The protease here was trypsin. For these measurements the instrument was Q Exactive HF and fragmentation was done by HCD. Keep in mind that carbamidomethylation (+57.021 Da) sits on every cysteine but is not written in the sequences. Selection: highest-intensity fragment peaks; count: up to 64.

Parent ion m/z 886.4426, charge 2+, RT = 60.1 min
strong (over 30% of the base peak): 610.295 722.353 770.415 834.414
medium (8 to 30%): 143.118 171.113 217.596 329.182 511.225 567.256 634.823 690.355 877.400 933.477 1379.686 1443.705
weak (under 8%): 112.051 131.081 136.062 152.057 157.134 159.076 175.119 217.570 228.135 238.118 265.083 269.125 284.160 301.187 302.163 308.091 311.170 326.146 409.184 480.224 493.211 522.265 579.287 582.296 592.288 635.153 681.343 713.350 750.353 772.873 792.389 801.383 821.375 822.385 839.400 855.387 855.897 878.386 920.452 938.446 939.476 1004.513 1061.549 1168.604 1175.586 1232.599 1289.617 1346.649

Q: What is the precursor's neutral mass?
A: By the relation M = (m/z − 1.00728) × 2, M is 1770.871 Da.

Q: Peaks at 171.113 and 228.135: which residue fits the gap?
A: Subtraction gives 57.022, which matches the residue mass of glycine (G) (57.021).

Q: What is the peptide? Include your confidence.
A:
1. AVGTPGGGGGGAVPGISAM[Oxidation]SR | firm, 99%

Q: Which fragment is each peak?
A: int. GT-28 (131.081), a_2 (143.118), int. GT (159.076), b_2 (171.113), y_1 (175.119), b_3 (228.135), int. PGGG (269.125), a_4 (301.187), b_4-18 (311.170), int. PGGGG (326.146), b_4 (329.182), y_3 (409.184), y_4 (480.224), b_7-18 (522.265), y_5 (567.256), b_8-18 (579.287), y_17-64(2+) (690.355), y_17-18(2+) (713.350), y_17(2+) (722.353), b_11-18 (750.353), y_8-64 (770.415), y_18(2+) (772.873), y_19-18(2+) (792.389), y_19(2+) (801.383), b_12-18 (821.375), y_8 (834.414), b_12 (839.400), b_13-18 (920.452), y_9 (933.477), y_10 (1004.513), y_11 (1061.549), y_14-64 (1168.604), y_13 (1175.586), y_14 (1232.599), y_15 (1289.617), y_16 (1346.649), y_17 (1443.705)

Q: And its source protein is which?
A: Protein PRRC2A (PRRC2A, P48634), residues 1350 to 1370.